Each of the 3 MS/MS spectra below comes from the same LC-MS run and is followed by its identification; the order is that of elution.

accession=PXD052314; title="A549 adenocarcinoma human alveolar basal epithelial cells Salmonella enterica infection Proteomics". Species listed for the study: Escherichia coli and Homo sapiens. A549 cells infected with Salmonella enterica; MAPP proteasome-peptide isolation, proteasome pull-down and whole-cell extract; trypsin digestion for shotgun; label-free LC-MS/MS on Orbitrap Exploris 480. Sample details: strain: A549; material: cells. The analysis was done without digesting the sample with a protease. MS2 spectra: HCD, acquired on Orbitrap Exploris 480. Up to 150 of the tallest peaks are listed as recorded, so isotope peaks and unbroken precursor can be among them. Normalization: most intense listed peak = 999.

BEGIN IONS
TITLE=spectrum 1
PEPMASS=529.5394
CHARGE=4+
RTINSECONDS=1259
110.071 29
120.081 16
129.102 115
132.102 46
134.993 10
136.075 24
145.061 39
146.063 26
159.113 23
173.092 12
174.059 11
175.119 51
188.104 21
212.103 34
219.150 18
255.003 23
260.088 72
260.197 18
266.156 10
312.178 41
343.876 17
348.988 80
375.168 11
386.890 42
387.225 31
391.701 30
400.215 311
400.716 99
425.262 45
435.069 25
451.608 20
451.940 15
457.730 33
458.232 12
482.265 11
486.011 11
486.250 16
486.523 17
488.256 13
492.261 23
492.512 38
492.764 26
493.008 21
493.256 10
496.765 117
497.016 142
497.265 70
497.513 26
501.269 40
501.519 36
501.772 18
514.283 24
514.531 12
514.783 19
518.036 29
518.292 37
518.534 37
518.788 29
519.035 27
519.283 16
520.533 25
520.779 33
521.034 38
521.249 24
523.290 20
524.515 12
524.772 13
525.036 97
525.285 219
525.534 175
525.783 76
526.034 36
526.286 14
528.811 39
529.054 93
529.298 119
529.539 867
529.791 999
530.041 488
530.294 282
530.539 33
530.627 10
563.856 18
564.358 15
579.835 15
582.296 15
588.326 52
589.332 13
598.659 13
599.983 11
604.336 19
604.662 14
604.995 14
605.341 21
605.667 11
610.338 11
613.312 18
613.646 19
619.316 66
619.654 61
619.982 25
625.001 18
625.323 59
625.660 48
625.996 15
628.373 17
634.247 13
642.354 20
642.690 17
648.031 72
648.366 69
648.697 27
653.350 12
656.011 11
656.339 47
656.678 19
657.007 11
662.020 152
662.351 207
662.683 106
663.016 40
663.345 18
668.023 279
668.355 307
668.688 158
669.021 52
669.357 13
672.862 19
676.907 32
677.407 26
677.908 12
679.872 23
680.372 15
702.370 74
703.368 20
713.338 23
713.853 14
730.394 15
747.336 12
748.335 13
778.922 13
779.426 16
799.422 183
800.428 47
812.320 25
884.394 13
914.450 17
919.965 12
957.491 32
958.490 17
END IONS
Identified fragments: [(132.10, "y1 +L"), (260.20, "y2 +K"), (343.88, "y8^3+"), (579.84, "y9^2+ +E"), (386.89, "y9^3+"), (679.87, "y11^2+ +AE"), (730.39, "y12^2+ +T"), (778.92, "y13^2+ +P"), (605.34, "y15^3+ +RT"), (648.03, "y16^3+ +K"), (174.06, "b1 +[+42.0106]-M"), (957.49, "b8"), (619.32, "b15^3+"), (662.02, "b16^3+ +K"), (613.31, "b10-NH3^2+"), (919.97, "b15-NH3^2+"), (525.04, "prec-H2O^4+"), (525.29, "prec-NH3^4+"), (529.54, "prec^4+"), (387.23, "y9^3+ isotope"), (525.53, "prec-NH3^4+ isotope"), (525.78, "prec-NH3^4+ 2nd isotope"), (526.03, "prec-NH3^4+ 3rd isotope"), (529.79, "prec^4+ isotope"), (530.04, "prec^4+ 2nd isotope"), (530.29, "prec^4+ 3rd isotope"), (619.65, "b15^3+ isotope"), (648.37, "y16^3+ isotope"), (648.70, "y16^3+ 2nd isotope"), (662.35, "b16^3+ isotope"), (662.68, "b16^3+ 2nd isotope"), (663.02, "b16^3+ 3rd isotope"), (680.37, "y11^2+ isotope"), (779.43, "y13^2+ isotope"), (958.49, "b8 isotope")]
Sequence: [+42.0106]-MKRTPTAEEREREAKKL
Confidence: very strong
PTMs: acetylation on the N-terminus | Chemical formula: C88H155N29O29S | Protein's organism: Homo sapiens | Measured neutral mass: 2114.128 Da
Likely also present: SGDPNYLHR, charge 2, m/z 529.75; its peaks: b2 145.06, y1 175.12, b3 260.09, y2 312.18, y3 425.26, y4 588.33, b6 634.25, y5 702.37, y6 799.42, b8 884.39, y7 914.45

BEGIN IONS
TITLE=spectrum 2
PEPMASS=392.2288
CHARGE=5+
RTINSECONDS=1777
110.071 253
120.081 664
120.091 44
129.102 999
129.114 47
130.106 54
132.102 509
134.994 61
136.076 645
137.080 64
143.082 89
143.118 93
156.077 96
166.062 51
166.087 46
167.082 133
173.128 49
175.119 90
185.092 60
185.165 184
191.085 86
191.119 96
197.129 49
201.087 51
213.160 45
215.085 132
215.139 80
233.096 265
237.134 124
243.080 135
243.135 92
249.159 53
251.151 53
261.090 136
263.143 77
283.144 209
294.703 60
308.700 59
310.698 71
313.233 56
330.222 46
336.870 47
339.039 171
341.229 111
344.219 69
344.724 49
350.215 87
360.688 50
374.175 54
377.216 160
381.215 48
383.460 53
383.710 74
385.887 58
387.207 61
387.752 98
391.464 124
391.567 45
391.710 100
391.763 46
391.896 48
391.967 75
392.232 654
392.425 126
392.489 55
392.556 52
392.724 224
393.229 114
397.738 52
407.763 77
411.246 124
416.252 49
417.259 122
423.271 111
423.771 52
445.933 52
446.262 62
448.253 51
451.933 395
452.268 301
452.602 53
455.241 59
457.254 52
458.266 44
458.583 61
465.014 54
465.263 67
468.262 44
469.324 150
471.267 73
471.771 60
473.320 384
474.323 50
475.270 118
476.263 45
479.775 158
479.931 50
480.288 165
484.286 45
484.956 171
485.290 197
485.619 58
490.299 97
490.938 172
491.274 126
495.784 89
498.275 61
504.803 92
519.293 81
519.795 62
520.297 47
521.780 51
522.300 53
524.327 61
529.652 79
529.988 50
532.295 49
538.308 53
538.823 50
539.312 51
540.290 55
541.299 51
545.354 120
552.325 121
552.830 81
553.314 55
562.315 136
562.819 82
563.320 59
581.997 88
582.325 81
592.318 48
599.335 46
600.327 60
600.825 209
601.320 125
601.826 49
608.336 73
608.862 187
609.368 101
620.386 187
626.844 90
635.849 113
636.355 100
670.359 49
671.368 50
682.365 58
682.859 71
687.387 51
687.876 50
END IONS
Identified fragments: [(417.26, "y4"), (545.35, "y5 +K"), (387.75, "y7^2+ +TK"), (423.27, "y8^2+ +A"), (504.80, "y9^2+ +Y"), (336.87, "y9^3+"), (562.32, "y10^2+ +D"), (635.85, "y11^2+ +F"), (671.37, "y12^2+ +A"), (341.23, "b3 +RIA"), (469.32, "b4 +K"), (308.70, "b5^2+ +F"), (344.22, "b6^2+ +A"), (475.27, "b8^2+ +FD"), (592.32, "b10^2+ +YA"), (129.10, "y1-H2O"), (553.31, "y10-H2O^2+"), (626.84, "y11-H2O^2+"), (129.11, "a1"), (313.23, "a3"), (392.23, "prec^5+"), (120.08, "immonium F"), (136.08, "immonium Y"), (130.11, "y1-H2O isotope"), (137.08, "immonium Y isotope"), (344.72, "b6^2+ isotope"), (423.77, "y8^2+ isotope"), (562.82, "y10^2+ isotope"), (563.32, "y10^2+ 2nd isotope"), (636.36, "y11^2+ isotope")]
Sequence: RIAKFAFDYATKKGRGK
Confidence: very strong
PTMs: none | Chemical formula: C90H145N27O22 | Protein's organism: Homo sapiens | Measured neutral mass: 1956.108 Da

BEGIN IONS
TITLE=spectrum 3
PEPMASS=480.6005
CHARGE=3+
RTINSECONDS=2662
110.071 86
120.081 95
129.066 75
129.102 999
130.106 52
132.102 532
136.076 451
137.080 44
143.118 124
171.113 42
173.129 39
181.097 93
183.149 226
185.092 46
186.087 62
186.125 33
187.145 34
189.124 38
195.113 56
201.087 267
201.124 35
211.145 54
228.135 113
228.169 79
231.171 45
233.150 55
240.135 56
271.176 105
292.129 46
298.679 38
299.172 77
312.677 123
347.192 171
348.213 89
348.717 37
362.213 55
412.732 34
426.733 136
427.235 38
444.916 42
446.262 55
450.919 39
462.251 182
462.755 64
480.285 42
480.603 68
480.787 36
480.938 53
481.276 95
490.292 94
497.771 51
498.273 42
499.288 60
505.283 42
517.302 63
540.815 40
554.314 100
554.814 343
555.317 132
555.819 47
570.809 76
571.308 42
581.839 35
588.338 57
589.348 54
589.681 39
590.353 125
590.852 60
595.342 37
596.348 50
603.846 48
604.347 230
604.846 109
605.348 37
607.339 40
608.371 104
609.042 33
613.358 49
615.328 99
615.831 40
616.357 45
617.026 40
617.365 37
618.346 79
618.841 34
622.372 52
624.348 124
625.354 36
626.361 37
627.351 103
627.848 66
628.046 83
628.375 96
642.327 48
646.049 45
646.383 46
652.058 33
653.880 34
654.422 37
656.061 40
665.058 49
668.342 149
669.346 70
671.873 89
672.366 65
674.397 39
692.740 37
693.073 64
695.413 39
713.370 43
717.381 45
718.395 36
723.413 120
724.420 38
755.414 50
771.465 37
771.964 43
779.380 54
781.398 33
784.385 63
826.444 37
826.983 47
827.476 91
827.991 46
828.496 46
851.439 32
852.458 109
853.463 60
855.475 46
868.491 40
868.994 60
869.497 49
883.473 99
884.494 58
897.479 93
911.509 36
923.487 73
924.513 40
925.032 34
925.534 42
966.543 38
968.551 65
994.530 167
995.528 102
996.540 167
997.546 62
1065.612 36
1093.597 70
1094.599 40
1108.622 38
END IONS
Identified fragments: [(347.19, "y3 +KEA"), (446.26, "y4 +V"), (517.30, "y5 +A"), (588.34, "y6 +A"), (717.38, "y7 +E"), (615.33, "y12^2+"), (671.87, "y13^2+ +L"), (211.15, "b2 +PL"), (624.35, "b6"), (312.68, "b6^2+"), (723.41, "b7 +V"), (362.21, "b7^2+"), (852.46, "b8 +E"), (426.73, "b8^2+"), (923.49, "b9 +A"), (462.25, "b9^2+"), (994.53, "b10 +A"), (497.77, "b10^2+"), (1093.60, "b11 +V"), (201.09, "y2-H2O"), (499.29, "y5-H2O"), (183.15, "a2"), (966.54, "a10"), (1065.61, "a11"), (480.60, "prec^3+"), (427.24, "b8^2+ isotope"), (462.76, "b9^2+ isotope"), (480.94, "prec^3+ isotope"), (498.27, "b10^2+ isotope"), (615.83, "y12^2+ isotope"), (625.35, "b6 isotope"), (724.42, "b7 isotope"), (853.46, "b8 isotope"), (995.53, "b10 isotope"), (1094.60, "b11 isotope")]
Sequence: PLGREAVEAAVKEA
Confidence: very strong
PTMs: none | Chemical formula: C62H106N18O21 | Protein's organism: Homo sapiens | Measured neutral mass: 1438.780 Da